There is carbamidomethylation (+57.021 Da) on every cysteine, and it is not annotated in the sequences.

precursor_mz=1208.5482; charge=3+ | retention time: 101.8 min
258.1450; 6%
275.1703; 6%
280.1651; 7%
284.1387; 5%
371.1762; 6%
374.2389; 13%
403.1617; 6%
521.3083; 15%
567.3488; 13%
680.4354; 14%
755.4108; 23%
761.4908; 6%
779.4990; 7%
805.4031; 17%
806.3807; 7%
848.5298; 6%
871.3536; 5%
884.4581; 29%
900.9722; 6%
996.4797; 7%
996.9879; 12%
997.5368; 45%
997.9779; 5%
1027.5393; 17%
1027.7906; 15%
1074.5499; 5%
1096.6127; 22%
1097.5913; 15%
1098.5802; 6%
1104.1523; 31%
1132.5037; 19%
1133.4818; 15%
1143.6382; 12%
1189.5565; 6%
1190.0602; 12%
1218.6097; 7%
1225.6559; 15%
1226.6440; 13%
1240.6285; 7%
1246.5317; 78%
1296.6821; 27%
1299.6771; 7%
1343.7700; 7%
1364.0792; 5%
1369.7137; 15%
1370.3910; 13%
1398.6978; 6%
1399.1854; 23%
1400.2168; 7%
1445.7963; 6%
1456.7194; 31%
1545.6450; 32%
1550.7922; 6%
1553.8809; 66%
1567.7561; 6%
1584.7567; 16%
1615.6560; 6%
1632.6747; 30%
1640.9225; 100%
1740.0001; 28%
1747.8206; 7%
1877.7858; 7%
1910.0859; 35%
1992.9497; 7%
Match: IFDNCRYYNPSDSPFYQCAEVLESFFVQK - secure, 99%
Modifications: only the fixed ones; Chemical formula: C165H231N39O50S2; Theoretical neutral mass: 3622.6173 Da; Precursor mass error: +1.5 ppm; Intensity explained: 44%; Cleavages seen: 16 of 28; Stretches of unproven order: I1-Y8, P10-D12, P14-F15, S24-F25, Q28-K29
Ions assigned:
ion	m/z
y(2)-NH3	258.15
y(2)	275.17
y(3)	374.24
y(4)	521.31
y(6)	755.41
y(7)	884.46
y(16)++	996.48
y(16)++ isotope	996.99
y(8)	997.54
y(9)	1096.61
b(8)	1132.50
y(20)++	1189.56
y(20)++ isotope	1190.06
y(10)	1225.66
b(9)	1246.53
y(11)	1296.68
y(12)	1456.72
b(12)	1545.65
y(13)-NH3	1567.76
y(13)	1584.76
b(13)-NH3	1615.66
b(13)	1632.67
y(14)	1747.82

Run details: The sample derives from Homo sapiens. Sample details: strain: U2OS; treatment: untreated; time: 0 h; extract: His10-SUMO-2 conjugate purification (denaturing). Digested with trypsin. For these spectra the fragmentation method was HCD.